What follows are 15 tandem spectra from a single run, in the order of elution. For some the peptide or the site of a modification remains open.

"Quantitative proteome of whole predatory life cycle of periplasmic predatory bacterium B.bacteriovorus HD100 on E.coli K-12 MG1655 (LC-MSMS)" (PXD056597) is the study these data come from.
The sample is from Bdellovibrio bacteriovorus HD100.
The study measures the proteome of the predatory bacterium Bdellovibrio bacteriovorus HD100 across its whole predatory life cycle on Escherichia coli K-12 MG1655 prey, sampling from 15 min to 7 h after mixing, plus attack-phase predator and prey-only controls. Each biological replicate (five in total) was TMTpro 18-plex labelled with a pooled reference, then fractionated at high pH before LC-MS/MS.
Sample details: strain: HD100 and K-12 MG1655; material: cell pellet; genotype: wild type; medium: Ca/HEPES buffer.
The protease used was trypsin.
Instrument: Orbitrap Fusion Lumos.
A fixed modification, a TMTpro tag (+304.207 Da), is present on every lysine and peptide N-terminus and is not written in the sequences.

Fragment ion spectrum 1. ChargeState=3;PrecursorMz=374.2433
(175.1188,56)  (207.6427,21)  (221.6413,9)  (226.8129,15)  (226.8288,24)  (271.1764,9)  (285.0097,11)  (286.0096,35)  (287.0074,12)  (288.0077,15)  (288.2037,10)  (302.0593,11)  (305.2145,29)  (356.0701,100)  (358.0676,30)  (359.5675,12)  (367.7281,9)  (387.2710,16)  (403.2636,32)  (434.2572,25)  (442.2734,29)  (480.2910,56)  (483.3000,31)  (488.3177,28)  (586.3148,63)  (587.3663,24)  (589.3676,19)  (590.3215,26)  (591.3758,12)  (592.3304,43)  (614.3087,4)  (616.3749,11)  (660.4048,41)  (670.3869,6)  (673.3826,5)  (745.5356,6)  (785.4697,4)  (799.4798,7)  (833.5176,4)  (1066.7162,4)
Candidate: RATTVLR
P(correct): 95%
Bonds covered: 6 of 6 | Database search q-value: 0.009 | Protein: Probable O-linked GlcNAc transferase (Bd3840, Q6MGT2) | Residues: 417-423 | Observed mass: 1119.708 Da
Peak labels:
- y1, 175.1188
- y6, 660.4048
- whole tag, 305.2145
- y4, 488.3177
- y5, 589.3676
- y3, 387.2710
- b3-NH3, 616.3749
- y2, 288.2037
- b4++, 367.7281
- y2-NH3, 271.1764
- b5, 833.5176

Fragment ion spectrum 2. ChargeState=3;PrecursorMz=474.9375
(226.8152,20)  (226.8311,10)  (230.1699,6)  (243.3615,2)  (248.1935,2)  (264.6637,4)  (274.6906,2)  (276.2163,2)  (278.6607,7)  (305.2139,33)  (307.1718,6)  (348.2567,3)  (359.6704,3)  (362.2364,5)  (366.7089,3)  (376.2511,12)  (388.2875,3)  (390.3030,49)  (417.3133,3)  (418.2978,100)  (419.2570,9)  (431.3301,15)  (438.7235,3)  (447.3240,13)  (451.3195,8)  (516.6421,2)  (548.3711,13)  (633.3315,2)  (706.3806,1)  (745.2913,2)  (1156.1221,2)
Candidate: NHGFDPK
P(correct): 50%
Runners-up: something unlisted (prob. 50%)
Observed mass: 1421.791 Da
Peak labels:
- whole tag, 305.2139
- y2, 548.3711
- b1, 419.2570
- y1, 451.3195
- b2++, 278.6607
- b3++, 307.1718
- y2++, 274.6906

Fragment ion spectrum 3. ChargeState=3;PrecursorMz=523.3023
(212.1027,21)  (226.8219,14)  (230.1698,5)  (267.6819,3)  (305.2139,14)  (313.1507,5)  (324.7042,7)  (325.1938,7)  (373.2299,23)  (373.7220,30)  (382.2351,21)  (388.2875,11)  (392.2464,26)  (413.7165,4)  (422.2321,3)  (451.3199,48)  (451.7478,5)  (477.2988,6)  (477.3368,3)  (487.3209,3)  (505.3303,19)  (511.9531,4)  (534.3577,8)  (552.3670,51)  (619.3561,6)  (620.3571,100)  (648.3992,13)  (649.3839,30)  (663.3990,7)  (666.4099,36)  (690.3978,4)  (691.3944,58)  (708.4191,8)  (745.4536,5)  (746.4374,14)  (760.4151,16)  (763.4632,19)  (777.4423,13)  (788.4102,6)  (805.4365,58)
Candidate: SLDANPNTK
P(correct): 99%
Bonds covered: 8 of 8 | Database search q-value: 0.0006 | Protein: Restriction endonuclease type I HsdR N-terminal domain-containing protein (Bd2673, Q6MJU5) | Residues: 27-35 | Observed mass: 1566.885 Da
Peak labels:
- b3, 620.3571
- b5, 805.4365
- b4, 691.3944
- y2, 552.3670
- y1, 451.3199
- y3, 666.4099
- y3-NH3, 649.3839
- y4-NH3++, 373.7220
- b1, 392.2464
- y4-H2O++, 373.2299
- int NP, 212.1027
- y4++, 382.2351
- b2, 505.3303
- y4, 763.4632
- y4-NH3, 746.4374
- whole tag, 305.2139
- a5, 777.4423
- y3-H2O, 648.3992
- y2-H2O, 534.3577
- a4, 663.3990
- y3-H2O++, 324.7042
- y3-NH3++, 325.1938
- b5-NH3, 788.4102
- y4-H2O, 745.4536
- int PNT, 313.1507
- a2, 477.3368
- y2-H2O++, 267.6819
- b2-H2O, 487.3209

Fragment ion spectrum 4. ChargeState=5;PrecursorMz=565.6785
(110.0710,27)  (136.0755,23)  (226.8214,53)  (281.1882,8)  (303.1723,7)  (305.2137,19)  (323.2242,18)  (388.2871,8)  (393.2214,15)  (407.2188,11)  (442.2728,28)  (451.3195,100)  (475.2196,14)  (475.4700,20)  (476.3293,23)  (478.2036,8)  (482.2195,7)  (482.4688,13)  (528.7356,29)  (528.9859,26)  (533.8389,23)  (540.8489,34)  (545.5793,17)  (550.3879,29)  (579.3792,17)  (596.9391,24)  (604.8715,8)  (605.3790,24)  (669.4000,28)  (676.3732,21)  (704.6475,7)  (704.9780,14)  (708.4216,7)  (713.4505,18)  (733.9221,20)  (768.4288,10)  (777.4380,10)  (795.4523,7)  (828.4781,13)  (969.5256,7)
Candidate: no confident match
Observed mass: 2823.356 Da

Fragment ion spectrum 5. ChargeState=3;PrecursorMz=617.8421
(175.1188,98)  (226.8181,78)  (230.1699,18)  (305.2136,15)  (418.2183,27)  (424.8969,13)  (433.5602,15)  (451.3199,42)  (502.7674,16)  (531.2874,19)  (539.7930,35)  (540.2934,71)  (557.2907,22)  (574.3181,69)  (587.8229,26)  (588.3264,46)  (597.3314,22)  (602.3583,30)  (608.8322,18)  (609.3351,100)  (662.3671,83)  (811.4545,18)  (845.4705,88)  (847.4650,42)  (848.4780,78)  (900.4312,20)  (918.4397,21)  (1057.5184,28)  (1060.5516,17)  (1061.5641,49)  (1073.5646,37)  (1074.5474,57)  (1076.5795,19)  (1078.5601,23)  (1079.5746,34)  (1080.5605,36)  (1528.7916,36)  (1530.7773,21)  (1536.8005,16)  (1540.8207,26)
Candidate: unidentified
Observed mass: 1850.504 Da

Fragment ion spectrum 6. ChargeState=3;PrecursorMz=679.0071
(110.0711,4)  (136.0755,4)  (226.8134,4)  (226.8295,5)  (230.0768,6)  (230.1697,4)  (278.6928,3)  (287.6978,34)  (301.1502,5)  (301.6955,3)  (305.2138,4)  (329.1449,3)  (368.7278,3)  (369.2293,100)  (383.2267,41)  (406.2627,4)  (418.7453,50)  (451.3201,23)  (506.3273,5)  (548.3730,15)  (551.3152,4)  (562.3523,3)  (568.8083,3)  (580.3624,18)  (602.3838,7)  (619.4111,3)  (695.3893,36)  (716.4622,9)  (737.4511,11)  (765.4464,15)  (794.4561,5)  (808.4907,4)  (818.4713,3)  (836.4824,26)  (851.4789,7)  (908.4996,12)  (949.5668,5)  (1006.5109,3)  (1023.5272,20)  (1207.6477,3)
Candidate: not identified
Observed mass: 2033.999 Da

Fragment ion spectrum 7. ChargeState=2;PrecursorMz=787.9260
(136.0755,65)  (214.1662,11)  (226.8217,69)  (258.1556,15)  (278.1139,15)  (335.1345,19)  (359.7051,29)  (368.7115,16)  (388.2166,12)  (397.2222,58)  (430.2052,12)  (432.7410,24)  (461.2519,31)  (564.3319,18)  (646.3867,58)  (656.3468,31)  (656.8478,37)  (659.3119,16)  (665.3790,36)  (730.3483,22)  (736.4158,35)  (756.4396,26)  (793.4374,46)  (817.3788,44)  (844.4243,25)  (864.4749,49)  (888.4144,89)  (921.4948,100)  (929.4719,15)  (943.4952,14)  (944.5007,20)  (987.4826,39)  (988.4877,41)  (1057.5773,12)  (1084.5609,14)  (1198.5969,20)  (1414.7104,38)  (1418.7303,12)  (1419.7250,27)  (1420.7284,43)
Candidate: unassigned
Observed mass: 1573.837 Da

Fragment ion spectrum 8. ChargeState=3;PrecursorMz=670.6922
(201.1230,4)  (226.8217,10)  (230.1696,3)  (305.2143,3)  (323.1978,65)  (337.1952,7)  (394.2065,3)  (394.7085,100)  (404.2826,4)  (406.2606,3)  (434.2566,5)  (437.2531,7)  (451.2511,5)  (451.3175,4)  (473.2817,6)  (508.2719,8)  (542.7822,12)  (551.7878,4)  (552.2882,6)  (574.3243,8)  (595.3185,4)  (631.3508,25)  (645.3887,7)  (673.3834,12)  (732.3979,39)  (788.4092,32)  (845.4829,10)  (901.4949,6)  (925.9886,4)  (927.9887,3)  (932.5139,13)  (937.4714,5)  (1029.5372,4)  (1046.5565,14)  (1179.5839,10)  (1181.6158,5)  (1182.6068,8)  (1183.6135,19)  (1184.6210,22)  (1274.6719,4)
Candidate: none found
Observed mass: 2009.055 Da

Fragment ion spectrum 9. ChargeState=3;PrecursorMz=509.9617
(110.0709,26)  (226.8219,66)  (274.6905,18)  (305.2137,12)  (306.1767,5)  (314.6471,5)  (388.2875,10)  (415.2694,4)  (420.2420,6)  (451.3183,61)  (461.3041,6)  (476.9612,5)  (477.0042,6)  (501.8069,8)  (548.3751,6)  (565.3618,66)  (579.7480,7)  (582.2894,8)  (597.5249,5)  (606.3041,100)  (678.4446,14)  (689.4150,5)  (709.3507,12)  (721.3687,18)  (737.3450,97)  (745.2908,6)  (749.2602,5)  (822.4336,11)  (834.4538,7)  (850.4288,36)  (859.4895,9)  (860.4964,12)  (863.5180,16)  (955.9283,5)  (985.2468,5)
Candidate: DADMLINK
P(correct): 95%
Bonds covered: 6 of 7 | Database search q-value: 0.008 | Protein: Ribonuclease G (cafA, Q6MGS1) | Residues: 445-452 | Observed mass: 1526.863 Da
Peak labels:
- b3, 606.3041
- b4, 737.3450
- y2, 565.3618
- y1, 451.3183
- b5, 850.4288
- y3, 678.4446
- whole tag, 305.2137
- a4, 709.3507
- a5, 822.4336
- b1, 420.2420

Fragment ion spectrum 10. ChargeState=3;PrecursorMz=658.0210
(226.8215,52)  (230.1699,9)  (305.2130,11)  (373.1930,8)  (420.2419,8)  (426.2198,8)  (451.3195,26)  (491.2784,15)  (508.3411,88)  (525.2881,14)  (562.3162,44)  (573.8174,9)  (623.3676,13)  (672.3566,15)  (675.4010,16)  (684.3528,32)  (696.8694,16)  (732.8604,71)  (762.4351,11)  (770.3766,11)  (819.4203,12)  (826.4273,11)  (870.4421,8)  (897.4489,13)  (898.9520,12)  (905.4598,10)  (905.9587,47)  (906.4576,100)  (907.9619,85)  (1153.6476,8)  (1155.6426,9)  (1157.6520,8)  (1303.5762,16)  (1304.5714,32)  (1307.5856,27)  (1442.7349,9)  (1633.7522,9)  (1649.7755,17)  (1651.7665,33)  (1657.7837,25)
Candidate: unassigned
Observed mass: 1971.041 Da

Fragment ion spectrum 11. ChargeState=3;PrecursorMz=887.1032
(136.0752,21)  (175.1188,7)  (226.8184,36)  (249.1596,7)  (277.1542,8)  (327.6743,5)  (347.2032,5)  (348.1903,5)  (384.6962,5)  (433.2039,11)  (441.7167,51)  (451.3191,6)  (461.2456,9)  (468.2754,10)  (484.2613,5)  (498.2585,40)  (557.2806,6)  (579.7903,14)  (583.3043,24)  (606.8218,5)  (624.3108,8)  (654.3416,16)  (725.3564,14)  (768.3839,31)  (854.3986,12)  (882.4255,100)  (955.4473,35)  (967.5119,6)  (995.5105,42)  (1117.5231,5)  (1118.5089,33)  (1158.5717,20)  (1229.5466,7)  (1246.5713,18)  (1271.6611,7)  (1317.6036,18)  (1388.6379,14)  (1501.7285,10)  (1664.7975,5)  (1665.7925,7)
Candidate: ANM[Oxidation]MNLYRAYFARNYNGNR
P(correct): 45%
Runners-up: ANMM[Oxidation]NLYRAYFARNYNGNR (prob. 40%); YDANNIYLAAQYTQTYNATR isolated at M+1 (prob. 5%)
Protein: NodB homology domain-containing protein (AZI86_16795, A0A150WHN7) | Residues: 313-331 | Observed mass: 2658.288 Da
Peak labels, assuming the first:
- b5, 882.4255
- b6, 995.5105
- b4, 768.3839
- imm. Y, 136.0752
- b7, 1158.5717
- y12, 1501.7285
- y1, 175.1188
- y13 isotope, 1665.7925
- a6, 967.5119
- y13, 1664.7975

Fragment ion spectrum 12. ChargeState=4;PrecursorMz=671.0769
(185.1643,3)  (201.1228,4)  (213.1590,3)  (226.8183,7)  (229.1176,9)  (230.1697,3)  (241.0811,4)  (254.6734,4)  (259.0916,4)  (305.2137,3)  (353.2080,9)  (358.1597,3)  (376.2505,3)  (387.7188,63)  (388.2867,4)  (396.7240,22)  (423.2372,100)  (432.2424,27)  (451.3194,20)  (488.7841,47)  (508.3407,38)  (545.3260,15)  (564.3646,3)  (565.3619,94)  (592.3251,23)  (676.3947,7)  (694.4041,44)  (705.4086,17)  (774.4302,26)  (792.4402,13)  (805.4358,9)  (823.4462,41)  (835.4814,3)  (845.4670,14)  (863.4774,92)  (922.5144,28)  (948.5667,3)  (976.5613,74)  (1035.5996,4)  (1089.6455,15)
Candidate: none found
Observed mass: 2680.278 Da
Several fragments fit a peptide of similar m/z: ASEISALIVEEGGK, charge 3, m/z 671.06; its peaks: y1 451.3194, y2 508.3407, y3 565.3619, b3 592.3251, y4 694.4041, b4 705.4086, b5 792.4402, y5 823.4462, b6 863.4774, y6 922.5144, b7 976.5613, y7 1035.5996, b8 1089.6455

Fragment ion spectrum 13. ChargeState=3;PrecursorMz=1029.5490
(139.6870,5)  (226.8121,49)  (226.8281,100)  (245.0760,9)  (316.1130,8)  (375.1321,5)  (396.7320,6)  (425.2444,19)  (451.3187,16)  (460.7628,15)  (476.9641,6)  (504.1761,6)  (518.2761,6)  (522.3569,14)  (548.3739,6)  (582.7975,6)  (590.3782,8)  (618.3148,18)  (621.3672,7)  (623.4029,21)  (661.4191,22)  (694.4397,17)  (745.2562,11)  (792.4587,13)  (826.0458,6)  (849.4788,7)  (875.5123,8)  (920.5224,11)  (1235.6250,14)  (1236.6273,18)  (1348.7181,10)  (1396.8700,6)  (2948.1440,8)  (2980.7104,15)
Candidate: TALAMGADEAIVVNGEGLDNFATAK
P(correct): 90%
Bonds covered: 11 of 24 | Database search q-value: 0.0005 | Protein: Electron transfer flavoprotein subunit beta (etfB, Q6MRQ2) | Residues: 75-99 | Observed mass: 3085.625 Da
Peak labels:
- b4, 661.4191
- y3, 623.4029
- b10 isotope, 1236.6273
- y4, 694.4397
- y1, 451.3187
- b10, 1235.6250
- y2, 522.3569
- b5, 792.4587
- b7, 920.5224
- b11, 1348.7181
- b3, 590.3782
- int ADE, 316.1130
- b6, 849.4788
- int MGAD, 375.1321

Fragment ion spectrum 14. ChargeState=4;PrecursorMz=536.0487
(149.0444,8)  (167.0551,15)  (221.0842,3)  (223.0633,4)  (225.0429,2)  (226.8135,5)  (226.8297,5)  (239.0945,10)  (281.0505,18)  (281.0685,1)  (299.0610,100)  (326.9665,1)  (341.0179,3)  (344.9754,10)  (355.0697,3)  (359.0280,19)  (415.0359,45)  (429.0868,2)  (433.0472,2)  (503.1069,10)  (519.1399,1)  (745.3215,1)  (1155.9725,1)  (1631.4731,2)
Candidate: none found
Observed mass: 2140.166 Da

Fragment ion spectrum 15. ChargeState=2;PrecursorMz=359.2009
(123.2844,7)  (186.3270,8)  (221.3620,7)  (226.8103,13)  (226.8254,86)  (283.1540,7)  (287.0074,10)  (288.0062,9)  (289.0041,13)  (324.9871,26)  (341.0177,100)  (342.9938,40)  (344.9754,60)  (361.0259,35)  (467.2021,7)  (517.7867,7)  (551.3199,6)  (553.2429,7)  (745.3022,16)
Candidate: no peptide assigned
Observed mass: 716.387 Da